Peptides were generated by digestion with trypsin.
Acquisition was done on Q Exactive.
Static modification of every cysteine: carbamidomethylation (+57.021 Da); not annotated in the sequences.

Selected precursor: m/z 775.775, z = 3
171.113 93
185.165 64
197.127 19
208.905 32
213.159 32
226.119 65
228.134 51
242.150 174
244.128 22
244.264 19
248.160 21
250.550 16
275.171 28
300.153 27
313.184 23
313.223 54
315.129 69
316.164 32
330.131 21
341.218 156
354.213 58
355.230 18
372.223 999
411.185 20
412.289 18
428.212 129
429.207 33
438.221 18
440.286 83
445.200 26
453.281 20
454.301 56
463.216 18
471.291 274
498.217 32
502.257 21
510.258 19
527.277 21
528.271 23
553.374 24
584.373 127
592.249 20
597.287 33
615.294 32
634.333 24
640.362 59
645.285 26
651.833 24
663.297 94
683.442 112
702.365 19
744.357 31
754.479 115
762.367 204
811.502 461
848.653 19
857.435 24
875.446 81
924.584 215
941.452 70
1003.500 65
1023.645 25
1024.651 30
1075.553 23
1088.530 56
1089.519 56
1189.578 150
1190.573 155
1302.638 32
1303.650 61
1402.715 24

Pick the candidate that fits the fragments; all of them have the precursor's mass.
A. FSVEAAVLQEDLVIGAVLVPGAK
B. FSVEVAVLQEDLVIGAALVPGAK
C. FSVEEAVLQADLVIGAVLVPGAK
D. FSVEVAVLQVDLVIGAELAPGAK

Choice C, FSVEEAVLQADLVIGAVLVPGAK.

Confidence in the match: 99%
Ion assignments: 372.223 (y_4) | 811.502 (y_9) | 471.291 (y_5) | 924.584 (y_10) | 762.367 (b_7) | 242.150 (internal LQ) | 341.218 (internal VLQ) | 1190.573 (b_11 13C) | 1189.578 (b_11) | 428.212 (internal LQAD) | 584.373 (y_6) | 754.479 (y_8) | 683.442 (y_7) | 663.297 (b_6) | 171.113 (internal AV) | 875.446 (b_8) | 315.129 (internal QAD) | 1003.500 (b_9) | 226.119 (internal PGA) | 185.165 (internal VL-CO) | 354.213 (y_4-H2O) | 228.134 (internal GAV) | 316.164 (b_3-H2O) | 1302.638 (b_12) | 213.159 (internal VL) | 744.357 (b_7-H2O) | 1024.651 (y_11 13C) | 275.171 (y_3) | 300.153 (internal EAV) | 645.285 (b_6-H2O) | 445.200 (b_4-H2O) | 1023.645 (y_11) | 857.435 (b_8-H2O) | 313.184 (internal LQA) | 330.131 (internal EEA) | 197.127 (internal VP) | 463.216 (b_4)